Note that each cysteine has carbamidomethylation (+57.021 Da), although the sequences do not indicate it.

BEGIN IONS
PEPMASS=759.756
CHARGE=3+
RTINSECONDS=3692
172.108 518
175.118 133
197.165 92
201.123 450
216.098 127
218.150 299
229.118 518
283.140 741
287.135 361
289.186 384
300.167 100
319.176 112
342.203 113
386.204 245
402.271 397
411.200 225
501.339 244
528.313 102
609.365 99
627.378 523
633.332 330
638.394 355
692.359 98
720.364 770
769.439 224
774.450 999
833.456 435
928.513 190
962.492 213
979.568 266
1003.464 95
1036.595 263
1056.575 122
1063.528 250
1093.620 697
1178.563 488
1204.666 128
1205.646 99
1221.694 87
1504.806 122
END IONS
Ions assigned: y2-NH3 = 201.123; internal NT = 216.098; y2 = 218.150; internal PGQ = 283.140; internal NTA = 287.135; y3 = 289.186; internal NTAV = 386.204; y4 = 402.271; internal PGQQ = 411.200; y5 = 501.339; b5 = 528.313; b6-H2O = 609.365; b6 = 627.378; y6 = 638.394; y7 = 769.439; b7 = 774.450; b9 = 928.513; y9 = 979.568; y10 = 1036.595; b10 = 1056.575; y11 = 1093.620
Possible identities:
1. KINTAVFPGQQGGPLMHVIAAK - near certain, 99%
Modifications: none
Elemental formula: C103H169N29O27S
Theoretical neutral mass: 2276.2463 Da
Bonds covered: 14 of 21
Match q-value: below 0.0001
Measured neutral mass: 2276.246 Da

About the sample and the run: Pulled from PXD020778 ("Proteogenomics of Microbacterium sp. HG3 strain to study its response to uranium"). This sample is of Microbacterium sp. origin. The sample: strain: HG3. Proteins were digested with trypsin. Tandem mass spectra were obtained on Q Exactive HF.